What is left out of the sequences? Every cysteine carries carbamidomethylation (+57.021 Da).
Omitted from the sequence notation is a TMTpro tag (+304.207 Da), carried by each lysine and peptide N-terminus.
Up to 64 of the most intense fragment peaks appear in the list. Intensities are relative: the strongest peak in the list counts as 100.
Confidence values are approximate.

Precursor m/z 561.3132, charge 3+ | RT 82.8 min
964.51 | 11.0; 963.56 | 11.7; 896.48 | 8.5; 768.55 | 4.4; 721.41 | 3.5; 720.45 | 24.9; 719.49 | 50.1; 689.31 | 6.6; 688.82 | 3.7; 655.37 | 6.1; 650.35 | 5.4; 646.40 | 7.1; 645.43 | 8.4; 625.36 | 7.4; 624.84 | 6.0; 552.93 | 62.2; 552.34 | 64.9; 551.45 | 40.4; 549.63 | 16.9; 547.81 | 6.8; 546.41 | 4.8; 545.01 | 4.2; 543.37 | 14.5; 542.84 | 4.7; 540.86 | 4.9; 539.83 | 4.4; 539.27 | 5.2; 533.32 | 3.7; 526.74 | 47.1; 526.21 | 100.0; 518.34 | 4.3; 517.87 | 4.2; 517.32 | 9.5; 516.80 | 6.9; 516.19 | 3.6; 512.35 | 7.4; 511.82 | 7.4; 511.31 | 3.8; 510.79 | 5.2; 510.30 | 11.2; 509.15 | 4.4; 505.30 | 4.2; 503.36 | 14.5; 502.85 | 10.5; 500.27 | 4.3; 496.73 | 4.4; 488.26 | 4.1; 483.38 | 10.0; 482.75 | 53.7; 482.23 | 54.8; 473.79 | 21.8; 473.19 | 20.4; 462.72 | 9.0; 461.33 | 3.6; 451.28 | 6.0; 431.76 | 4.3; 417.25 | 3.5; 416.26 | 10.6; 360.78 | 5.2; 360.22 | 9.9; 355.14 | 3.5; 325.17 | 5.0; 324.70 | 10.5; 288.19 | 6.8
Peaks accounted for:
mz,ion
288.19,y2
416.26,y4
650.35,y6
963.56,y9
482.23,y9^2+
551.45,b2
719.49,b4
360.22,b4^2+
417.25,y4 M+1
720.45,b4 M+1
Ranking:
- FVPAPDTSFGALR (confidence 95%)
Monoisotopic mass: 1680.9160 Da | Precursor error: +1.1 ppm | Intensity explained: 24% | Cleavages seen: 5 of 12 | Taxon: Streptomyces formicae | Measured neutral mass: 1680.918 Da | Residues the ladder does not order: F1-V2, P3-A4, P5-T7, S8-F9, G10-A11, L12-R13

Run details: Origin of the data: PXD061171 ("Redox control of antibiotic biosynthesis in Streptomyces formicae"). organism=Streptomyces formicae. Conditions of this sample: material: whole-cell biomass; medium: SFM agar; time: 5 days growth. The digest was prepared with trypsin. The measurements used Orbitrap Eclipse as the mass spectrometer and CID for fragmentation. Expect fragment mass errors of up to 0.5 m/z.